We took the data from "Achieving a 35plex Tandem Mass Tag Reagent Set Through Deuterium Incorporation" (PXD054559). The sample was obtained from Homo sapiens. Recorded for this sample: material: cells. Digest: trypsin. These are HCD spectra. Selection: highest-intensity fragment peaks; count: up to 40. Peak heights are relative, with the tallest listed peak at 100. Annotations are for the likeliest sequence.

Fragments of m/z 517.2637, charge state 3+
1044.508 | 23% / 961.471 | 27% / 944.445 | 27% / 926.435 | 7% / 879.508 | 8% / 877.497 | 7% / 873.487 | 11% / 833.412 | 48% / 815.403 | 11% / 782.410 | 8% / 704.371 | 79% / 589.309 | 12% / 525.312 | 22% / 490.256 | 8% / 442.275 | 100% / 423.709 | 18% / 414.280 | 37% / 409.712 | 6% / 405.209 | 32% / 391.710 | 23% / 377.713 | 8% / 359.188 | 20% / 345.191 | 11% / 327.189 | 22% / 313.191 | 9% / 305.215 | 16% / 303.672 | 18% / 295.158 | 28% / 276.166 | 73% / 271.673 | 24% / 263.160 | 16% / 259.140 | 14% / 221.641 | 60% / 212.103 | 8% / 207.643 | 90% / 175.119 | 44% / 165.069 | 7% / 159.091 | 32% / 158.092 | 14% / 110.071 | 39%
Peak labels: 175.12: y1 +R, 276.17: y2 +T, 405.21: y3 +E, 704.37: y5 +WL, 833.41: y6 +E, 961.47: y7 +Q, 442.28: b1 +[TMTpro]-H, 221.64: b1^2+, 589.31: b2 +M[Oxidation], 295.16: b2^2+, 359.19: b3^2+ +Q, 423.71: b4^2+ +E, 158.09: y1-NH3, 259.14: y2-NH3, 815.40: y6-H2O, 944.45: y7-NH3, 1044.51: y8-CH4SO, 525.31: b2-CH4SO, 782.41: b4-CH4SO, 414.28: a1, 110.07: imm(H), 159.09: imm(W), 305.22: whole tag
Best match: [TMTpro]-HM[Oxidation]QEWLETR
Certainty: almost certain, 99%
Modifications: a TMTpro tag on the N-terminus and oxidation on M2 | Elemental formula: C61[13C]7H105N17[15N]2O20S | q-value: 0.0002 | Source protein: Acylphosphatase-1 (ACYP1, P07311) | Location: 61-69 | Organism: Homo sapiens | Observed mass: 1548.769 Da | Order not shown by the fragments: W5-L6